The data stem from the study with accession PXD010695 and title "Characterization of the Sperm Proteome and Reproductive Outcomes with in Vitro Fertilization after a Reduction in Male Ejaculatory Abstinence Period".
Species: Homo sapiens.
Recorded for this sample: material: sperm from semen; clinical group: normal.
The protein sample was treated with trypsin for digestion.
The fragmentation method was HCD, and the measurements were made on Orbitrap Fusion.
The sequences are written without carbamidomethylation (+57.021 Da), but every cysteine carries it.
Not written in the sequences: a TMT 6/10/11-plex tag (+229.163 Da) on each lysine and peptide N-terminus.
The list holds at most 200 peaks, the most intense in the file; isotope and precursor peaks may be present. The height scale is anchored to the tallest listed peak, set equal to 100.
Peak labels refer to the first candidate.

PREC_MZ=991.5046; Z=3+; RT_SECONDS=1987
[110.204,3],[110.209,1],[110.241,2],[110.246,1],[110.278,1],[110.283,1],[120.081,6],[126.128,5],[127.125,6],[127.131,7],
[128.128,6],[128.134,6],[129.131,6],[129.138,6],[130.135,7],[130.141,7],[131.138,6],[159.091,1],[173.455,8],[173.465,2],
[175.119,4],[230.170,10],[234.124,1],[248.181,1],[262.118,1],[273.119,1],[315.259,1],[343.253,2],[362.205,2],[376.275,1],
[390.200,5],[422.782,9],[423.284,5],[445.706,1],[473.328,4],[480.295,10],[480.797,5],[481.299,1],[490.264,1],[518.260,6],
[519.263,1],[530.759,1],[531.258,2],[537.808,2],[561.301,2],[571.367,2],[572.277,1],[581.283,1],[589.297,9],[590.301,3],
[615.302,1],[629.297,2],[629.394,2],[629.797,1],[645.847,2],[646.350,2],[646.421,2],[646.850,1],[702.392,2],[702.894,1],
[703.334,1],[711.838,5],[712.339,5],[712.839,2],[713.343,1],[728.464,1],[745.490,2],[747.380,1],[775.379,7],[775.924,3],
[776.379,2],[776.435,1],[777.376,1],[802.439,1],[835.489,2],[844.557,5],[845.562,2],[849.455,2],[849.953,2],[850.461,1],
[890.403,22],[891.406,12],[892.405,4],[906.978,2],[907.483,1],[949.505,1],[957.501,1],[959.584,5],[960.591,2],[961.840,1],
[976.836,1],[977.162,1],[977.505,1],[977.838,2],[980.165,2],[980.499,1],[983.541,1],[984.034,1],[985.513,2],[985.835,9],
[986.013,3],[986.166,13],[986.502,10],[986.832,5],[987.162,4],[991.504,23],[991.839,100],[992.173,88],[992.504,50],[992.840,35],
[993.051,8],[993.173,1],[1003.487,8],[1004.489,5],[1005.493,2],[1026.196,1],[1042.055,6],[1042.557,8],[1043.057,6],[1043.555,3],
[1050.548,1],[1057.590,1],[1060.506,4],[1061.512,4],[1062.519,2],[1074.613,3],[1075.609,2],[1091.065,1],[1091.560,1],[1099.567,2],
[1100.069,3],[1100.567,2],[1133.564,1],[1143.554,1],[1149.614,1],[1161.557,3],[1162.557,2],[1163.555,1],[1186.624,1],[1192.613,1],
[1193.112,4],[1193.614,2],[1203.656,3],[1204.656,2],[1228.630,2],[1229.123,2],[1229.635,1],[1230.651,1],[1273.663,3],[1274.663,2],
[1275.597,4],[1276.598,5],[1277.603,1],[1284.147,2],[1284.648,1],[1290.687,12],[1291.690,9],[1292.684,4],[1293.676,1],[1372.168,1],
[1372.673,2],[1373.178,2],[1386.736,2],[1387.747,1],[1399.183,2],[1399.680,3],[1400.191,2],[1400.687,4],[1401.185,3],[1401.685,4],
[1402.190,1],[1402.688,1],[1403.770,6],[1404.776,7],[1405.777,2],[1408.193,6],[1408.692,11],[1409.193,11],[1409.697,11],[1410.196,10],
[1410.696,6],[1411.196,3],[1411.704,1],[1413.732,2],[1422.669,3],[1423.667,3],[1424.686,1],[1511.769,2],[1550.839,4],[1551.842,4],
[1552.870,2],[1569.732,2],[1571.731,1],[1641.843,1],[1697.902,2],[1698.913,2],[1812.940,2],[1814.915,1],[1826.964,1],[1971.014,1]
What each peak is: imm. F at 120.081; reporter ion at 126.128; reporter ion at 127.125; reporter ion at 127.131; reporter ion at 128.128; reporter ion at 128.134; reporter ion at 129.131; reporter ion at 129.138; reporter ion at 130.135; reporter ion at 130.141; reporter ion at 131.138; imm. W at 159.091; y1 at 175.119; tag ion at 230.170; int(NF-CO) at 234.124; int(NF) at 262.118; int(GTN) at 273.119; a1 at 362.205; b1 at 390.200; y5²⁺ at 422.782; y5²⁺ M+1 at 423.284; y6²⁺ at 480.295; y6²⁺ M+1 at 480.797; y6²⁺ M+2 at 481.299; a2 at 490.264; b2 at 518.260; b2 M+1 at 519.263; y7²⁺ at 537.808; a3 at 561.301; b3 at 589.297; b3 M+1 at 590.301; y3-NH3 at 629.394; y9²⁺ at 645.847; y9²⁺ M+1 at 646.350; y3 at 646.421; y9²⁺ M+2 at 646.850; y10²⁺ at 702.392; y10²⁺ M+1 at 702.894; y4-NH3 at 728.464; y4 at 745.490; a4 at 747.380; b4 at 775.379; y11²⁺ at 775.924; b4 M+1 at 776.379; b4 M+2 at 777.376; y5 at 844.557; y5 M+1 at 845.562; y12²⁺ at 849.455; y12²⁺ M+1 at 849.953; y12²⁺ M+2 at 850.461; b5 at 890.403; b5 M+1 at 891.406; b5 M+2 at 892.405; y6 at 959.584; y6 M+1 at 960.591; y15²⁺ at 985.513; prec-NH3³⁺ at 985.835; y15²⁺ M+1 at 986.013; prec-NH3³⁺ M+1 at 986.166; prec-NH3³⁺ M+2 at 986.502; prec-NH3³⁺ M+3 at 986.832; prec³⁺ at 991.504; b6 at 1003.487; b6 M+1 at 1004.489; b6 M+2 at 1005.493; y16²⁺ at 1042.055; y16²⁺ M+1 at 1042.557; y16²⁺ M+2 at 1043.057; y16²⁺ M+3 at 1043.555; y7-NH3 at 1057.590; b7 at 1060.506; b7 M+1 at 1061.512; b7 M+2 at 1062.519; y7 at 1074.613; y7 M+1 at 1075.609; y17-NH3²⁺ at 1091.065; y17-NH3²⁺ M+1 at 1091.560; y17²⁺ at 1099.567; y17²⁺ M+1 at 1100.069; y17²⁺ M+2 at 1100.567; a8 at 1133.564; b8-H2O at 1143.554; b8 at 1161.557; b8 M+1 at 1162.557; b8 M+2 at 1163.555; y8-NH3 at 1186.624; y18²⁺ at 1192.613; y8 at 1203.656; y8 M+1 at 1204.656; y9-NH3 at 1273.663; y9-NH3 M+1 at 1274.663; b9 at 1275.597; b9 M+1 at 1276.598; b9 M+2 at 1277.603; y9 at 1290.687; y9 M+1 at 1291.690; y9 M+2 at 1292.684; y9 M+3 at 1293.676; y10-NH3 at 1386.736; y10-NH3 M+1 at 1387.747; y10 at 1403.770; y10 M+1 at 1404.776; y10 M+2 at 1405.777; b10 at 1422.669; b10 M+1 at 1423.667; y11 at 1550.839; y11 M+1 at 1551.842; b11 at 1569.732; y12 at 1697.902; y12 M+1 at 1698.913
Possible sequences:
  CQAWDLGTNFFLSEDDVVNKR 99%
Chemical formula: C126[13C]8H204N32[15N]2O40S; Theoretical neutral mass: 2971.4904 Da; Precursor error: +0.5 ppm; Intensity explained: 49%; Bonds covered: 19 of 20; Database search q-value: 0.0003; Protein: Ubiquitin-like modifier-activating enzyme 6 (UBA6, A0AVT1); Residues: 96-116; Protein's organism: Homo sapiens; Neutral mass: 2971.492 Da; Residues whose order the peaks leave open: N19-K20